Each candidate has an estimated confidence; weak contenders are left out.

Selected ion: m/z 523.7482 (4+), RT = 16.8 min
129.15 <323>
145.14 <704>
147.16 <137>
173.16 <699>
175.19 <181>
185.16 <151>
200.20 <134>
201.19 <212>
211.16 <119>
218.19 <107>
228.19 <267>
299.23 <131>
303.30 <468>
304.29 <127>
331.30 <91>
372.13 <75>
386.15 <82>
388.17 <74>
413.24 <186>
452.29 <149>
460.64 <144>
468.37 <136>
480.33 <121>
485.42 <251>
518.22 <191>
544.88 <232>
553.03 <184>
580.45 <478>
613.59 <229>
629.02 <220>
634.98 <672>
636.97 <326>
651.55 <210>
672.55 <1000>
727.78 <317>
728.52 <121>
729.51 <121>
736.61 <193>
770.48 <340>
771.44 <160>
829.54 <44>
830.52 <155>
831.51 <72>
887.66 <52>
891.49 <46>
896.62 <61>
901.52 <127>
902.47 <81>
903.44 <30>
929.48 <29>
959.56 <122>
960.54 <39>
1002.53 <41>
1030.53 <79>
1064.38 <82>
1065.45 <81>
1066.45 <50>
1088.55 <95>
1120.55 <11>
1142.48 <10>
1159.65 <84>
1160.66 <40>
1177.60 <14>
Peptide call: TAQDKIEEM[Oxidation]EMTNSHLAK
Est. probability: 0.95
Next best: none
Modifications: oxidation on M9; Molecular formula: C85H142N24O33S2; Mass error: +1.2 ppm; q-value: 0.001; Protein match: Leucine-rich repeat flightless-interacting protein 2 (Lrrfip2, Q91WK0); Protein's organism: Mus musculus; Stretches of unproven order: T1-A2, D4-E8, T12-S14
Peak annotations:
- 147.16: y(1) +K
- 218.19: y(2) +A
- 331.30: y(3) +L
- 468.37: y(4) +H
- 770.48: y(7) +TNS
- 901.52: y(8) +M
- 1030.53: y(9) +E
- 1177.60: y(10) +M[Oxidation]
- 896.62: y(15)²⁺
- 173.16: b(2) +TA
- 129.15: y(1)-H2O
- 200.20: y(2)-H2O
- 201.19: y(2)-NH3
- 580.45: y(10)-H2O²⁺
- 145.14: a(2)
- 388.17: a(4)
- 771.44: y(7) iso1
- 902.47: y(8) iso1

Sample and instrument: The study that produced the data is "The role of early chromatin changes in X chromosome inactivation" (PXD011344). Taxonomy: Mus musculus. Peptides were generated by digestion with trypsin. MS2 spectra: HCD, acquired on Orbitrap Fusion. MS2 resolution: low (0.5 m/z tolerance).